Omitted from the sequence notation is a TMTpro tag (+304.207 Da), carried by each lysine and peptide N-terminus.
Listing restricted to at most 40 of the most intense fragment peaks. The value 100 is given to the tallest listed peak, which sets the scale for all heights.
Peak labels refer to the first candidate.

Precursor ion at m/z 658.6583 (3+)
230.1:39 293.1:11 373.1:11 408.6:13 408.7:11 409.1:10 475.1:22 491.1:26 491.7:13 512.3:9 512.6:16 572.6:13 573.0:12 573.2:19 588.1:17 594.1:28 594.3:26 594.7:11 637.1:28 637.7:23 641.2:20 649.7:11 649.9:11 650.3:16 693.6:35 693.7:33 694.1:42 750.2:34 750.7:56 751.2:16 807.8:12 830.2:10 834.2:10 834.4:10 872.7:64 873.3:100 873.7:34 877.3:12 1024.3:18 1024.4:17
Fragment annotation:
230.1	y(2)
475.1	y(4)
588.1	y(5)
830.2	y(7)
834.4	b(5)
573.2	b(7)(2+)
637.1	b(8)(2+)
694.1	b(9)(2+)
750.7	b(10)(2+)
807.8	b(11)(2+)
873.3	b(12)(2+)
ID: DQQSAFYEILNMPN
Reliability: 0.90
Molecular formula: C81[13C]7H133N19[15N]2O28S
Precursor mass error: +0.3 ppm
Explained intensity: 39%
Protein: Immunoglobulin G-binding protein A (spa, P38507)
Position in protein: 103-116
Measured neutral mass: 1972.953 Da
Specificity: one end was not made by the enzyme

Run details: Organism(s): Homo sapiens. Experimental condition: material: pluripotent stem cell chromatin; extract: anti-PCGF3+5 chromatin immunoprecipitation (RIME). Digestion was done with trypsin. Fragmentation: CID; instrument: Orbitrap Fusion Lumos. MS2 resolution: low (0.5 m/z tolerance).